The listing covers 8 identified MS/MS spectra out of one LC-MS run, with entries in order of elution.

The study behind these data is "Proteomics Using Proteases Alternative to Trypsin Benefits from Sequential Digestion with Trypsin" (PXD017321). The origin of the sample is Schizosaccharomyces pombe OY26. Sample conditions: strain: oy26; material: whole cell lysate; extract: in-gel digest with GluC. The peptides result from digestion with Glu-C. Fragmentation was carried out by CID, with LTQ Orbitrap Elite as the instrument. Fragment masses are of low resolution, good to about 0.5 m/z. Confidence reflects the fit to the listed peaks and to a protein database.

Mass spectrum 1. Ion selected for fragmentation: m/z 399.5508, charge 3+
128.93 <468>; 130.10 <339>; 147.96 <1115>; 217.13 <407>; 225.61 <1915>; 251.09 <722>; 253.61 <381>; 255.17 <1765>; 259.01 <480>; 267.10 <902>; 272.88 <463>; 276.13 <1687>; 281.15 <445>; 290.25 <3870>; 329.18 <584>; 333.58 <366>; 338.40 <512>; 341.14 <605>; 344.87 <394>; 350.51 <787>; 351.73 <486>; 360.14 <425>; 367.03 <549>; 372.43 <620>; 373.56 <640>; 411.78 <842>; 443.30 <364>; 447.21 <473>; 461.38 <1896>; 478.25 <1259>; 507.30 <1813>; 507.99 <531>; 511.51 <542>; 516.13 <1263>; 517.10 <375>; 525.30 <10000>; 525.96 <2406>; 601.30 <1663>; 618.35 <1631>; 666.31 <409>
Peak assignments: 147.96: y1 +E, 276.13: y2 +Q, 618.35: y5 +SRV, 360.14: y6(2+) +T, 251.09: b2 +IH, 478.25: b4 +QV, 290.25: b5(2+) +T, 666.31: b6 +S, 333.58: b6(2+), 411.78: b7(2+) +R, 461.38: b8(2+) +V, 525.30: b9(2+) +Q, 601.30: y5-NH3
Peptide: IHQVTSRVQE
Conf.: 99%
Bond coverage: 7 of 9
Taxon: Schizosaccharomyces pombe

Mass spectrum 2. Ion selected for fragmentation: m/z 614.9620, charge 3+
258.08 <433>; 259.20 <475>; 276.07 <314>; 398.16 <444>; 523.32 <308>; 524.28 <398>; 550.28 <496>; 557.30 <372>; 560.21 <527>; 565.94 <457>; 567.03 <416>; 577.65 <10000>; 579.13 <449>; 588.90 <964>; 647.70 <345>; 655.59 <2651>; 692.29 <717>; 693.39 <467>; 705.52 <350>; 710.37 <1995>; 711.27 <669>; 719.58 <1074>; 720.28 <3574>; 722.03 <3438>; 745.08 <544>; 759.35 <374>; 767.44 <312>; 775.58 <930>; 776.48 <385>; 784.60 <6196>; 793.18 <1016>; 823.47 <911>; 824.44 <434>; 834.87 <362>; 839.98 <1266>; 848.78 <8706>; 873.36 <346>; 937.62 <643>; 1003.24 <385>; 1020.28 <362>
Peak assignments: 276.07: y2 +QE, 1020.28: y8, 710.37: b7, 823.47: b8 +I, 937.62: b9 +N, 655.59: b12(2+) +KED, 720.28: b13(2+) +E, 784.60: b14(2+) +E, 848.78: b15(2+) +Q, 258.08: y2-H2O, 692.29: b7-H2O, 588.90: b11-H2O(2+), 775.58: b14-H2O(2+), 711.27: b7 isotope, 824.44: b8 isotope
Peptide: SAIHTTVINKEDEEQE
Conf.: 90%
Bond coverage: 7 of 15
Taxon: Schizosaccharomyces pombe

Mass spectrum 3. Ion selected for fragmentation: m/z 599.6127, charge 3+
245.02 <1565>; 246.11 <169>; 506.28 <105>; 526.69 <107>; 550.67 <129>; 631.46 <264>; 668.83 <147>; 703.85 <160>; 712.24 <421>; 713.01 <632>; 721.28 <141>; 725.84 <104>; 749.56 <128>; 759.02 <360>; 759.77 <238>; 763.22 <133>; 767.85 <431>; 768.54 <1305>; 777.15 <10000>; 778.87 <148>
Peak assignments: 245.02: y2 +PE, 631.46: b11(2+), 713.01: b12(2+) +Y, 777.15: b13(2+) +Q, 767.85: b13-H2O(2+)
Peptide: (+42.01)-SSSKANQTRVC(+57.02)YQPE
Conf.: 90%
Bond coverage: 3 of 14
Taxon: Schizosaccharomyces pombe

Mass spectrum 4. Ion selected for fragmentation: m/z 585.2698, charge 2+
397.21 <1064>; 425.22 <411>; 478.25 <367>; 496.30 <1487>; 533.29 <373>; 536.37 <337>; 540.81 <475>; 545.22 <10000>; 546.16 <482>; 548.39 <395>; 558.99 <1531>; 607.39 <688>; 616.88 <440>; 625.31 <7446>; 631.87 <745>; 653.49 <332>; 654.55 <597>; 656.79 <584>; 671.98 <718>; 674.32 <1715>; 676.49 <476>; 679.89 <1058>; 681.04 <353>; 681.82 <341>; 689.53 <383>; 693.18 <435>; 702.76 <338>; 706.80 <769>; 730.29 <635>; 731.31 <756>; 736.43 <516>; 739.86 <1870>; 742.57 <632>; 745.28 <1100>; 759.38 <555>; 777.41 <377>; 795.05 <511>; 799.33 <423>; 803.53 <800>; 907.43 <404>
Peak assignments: 545.22: y5, 674.32: y6 +E, 745.28: y7 +A, 425.22: b4, 496.30: b5 +A, 625.31: b6 +E, 907.43: b9 +PGQ, 478.25: b5-H2O, 607.39: b6-H2O, 397.21: a4, 546.16: y5 isotope
Peptide: EVPVAEPGQDE
Conf.: 90%
Bond coverage: 4 of 10
Taxon: Schizosaccharomyces pombe

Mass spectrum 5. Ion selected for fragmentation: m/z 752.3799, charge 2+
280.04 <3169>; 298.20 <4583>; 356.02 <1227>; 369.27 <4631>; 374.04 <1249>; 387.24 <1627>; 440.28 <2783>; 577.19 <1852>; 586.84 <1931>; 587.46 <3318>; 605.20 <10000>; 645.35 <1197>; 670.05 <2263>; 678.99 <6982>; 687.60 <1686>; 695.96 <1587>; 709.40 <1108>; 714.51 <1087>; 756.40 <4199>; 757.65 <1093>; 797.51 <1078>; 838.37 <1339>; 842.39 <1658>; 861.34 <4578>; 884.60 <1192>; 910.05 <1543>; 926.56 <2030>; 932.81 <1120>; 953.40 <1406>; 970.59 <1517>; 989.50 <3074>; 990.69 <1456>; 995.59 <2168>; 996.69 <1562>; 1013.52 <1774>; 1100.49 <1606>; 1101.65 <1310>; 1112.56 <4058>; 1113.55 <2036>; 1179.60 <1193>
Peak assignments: 861.34: y7, 989.50: y8 +K, 645.35: y11(2+) +TAQ, 695.96: y12(2+) +T, 387.24: b4, 756.40: b7 +QKI, 884.60: b8 +K, 1013.52: b9 +E, 1112.56: b10 +V, 678.99: b12(2+) +ED, 1100.49: y9-NH3, 298.20: b3-H2O, 995.59: b9-H2O, 990.69: y8 isotope, 996.69: b9-H2O isotope, 1101.65: y9-NH3 isotope, 1113.55: b10 isotope
Peptide: (+42.01)-ATTAQKIKEVEDE
Conf.: 99%
Bond coverage: 10 of 12
Taxon: Schizosaccharomyces pombe

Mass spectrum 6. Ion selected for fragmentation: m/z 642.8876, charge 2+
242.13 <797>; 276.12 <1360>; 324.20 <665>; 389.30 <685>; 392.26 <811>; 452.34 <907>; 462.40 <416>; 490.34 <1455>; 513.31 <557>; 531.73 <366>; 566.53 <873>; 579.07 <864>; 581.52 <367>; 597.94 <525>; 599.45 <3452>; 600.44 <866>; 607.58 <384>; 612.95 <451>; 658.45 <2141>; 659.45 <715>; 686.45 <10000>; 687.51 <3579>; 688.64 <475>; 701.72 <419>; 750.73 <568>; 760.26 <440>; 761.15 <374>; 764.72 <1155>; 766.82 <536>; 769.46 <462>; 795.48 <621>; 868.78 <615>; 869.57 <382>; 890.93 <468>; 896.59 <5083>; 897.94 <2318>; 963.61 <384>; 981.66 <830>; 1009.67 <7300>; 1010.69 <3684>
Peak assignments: 276.12: y2 +KE, 389.30: y3 +L, 599.45: y5 +PL, 795.48: y7 +PV, 490.34: b4, 686.45: b6 +PV, 392.26: b7(2+) +P, 896.59: b8 +L, 1009.67: b9 +L, 581.52: y5-H2O, 462.40: a4, 658.45: a6, 981.66: a9, 600.44: y5 isotope, 687.51: b6 isotope, 1010.69: b9 isotope
Peptide: RAVYPVPLLKE
Conf.: 99%
Bond coverage: 5 of 10
Taxon: Schizosaccharomyces pombe

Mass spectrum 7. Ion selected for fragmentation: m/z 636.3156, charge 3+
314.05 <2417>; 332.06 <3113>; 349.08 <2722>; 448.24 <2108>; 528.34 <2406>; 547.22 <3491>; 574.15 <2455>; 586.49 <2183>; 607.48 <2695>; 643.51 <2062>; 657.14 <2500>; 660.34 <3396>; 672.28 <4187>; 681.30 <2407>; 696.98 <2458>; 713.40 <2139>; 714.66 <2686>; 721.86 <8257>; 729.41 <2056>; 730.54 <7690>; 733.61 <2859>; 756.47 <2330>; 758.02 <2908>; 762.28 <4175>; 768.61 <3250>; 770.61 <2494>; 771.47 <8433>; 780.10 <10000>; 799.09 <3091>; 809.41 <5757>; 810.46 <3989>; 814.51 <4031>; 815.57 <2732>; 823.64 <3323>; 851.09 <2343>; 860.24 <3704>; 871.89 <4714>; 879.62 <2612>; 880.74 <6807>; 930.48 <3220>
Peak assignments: 349.08: y3 +SNE, 448.24: y4 +V, 547.22: y5 +V, 660.34: y6 +I, 528.34: b5, 730.54: b13(2+), 780.10: b14(2+) +V, 823.64: b15(2+) +S, 880.74: b16(2+) +N, 729.41: b7-NH3, 681.30: b12(2+) or y12-H2O(2+)
Peptide: TIKNAMSSNNWIVVSNE
Conf.: 90%
Bond coverage: 7 of 16
Taxon: Schizosaccharomyces pombe

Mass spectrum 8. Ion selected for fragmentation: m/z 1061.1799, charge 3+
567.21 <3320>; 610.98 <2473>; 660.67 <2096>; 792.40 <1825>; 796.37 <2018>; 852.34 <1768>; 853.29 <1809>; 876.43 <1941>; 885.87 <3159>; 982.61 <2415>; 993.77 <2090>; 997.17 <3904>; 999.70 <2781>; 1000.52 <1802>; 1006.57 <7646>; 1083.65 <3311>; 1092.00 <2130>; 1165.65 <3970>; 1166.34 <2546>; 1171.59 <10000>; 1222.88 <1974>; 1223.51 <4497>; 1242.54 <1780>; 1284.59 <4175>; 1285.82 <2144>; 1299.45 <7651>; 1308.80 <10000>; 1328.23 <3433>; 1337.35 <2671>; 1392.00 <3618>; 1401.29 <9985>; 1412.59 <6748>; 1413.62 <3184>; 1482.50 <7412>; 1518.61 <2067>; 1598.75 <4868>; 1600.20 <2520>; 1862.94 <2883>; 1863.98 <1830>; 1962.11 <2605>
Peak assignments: 567.21: y6, 852.34: y9 +DGI, 1171.59: y12 +TAF, 1284.59: y13 +L, 1412.59: y15 +GA, 1598.75: y17 +SV, 1862.94: y19 +TY, 1962.11: y20 +V, 610.98: b12(2+), 660.67: b13(2+) +V, 792.40: b15(2+) +TY, 885.87: b17(2+) +SV, 1092.00: b22(2+), 1165.65: b23(2+) +F, 1223.51: b24(2+) +D, 1482.50: b30(2+), 876.43: b17-H2O(2+), 997.17: b20-H2O(2+), 1242.54: b25-H2O(2+), 1413.62: y15 isotope, 1863.98: y19 isotope
Peptide: GYARSNGIAC(+57.02)AVVTYSVGALTAFDGIGGAYAE
Conf.: 90%
Bond coverage: 11 of 31
Taxon: Schizosaccharomyces pombe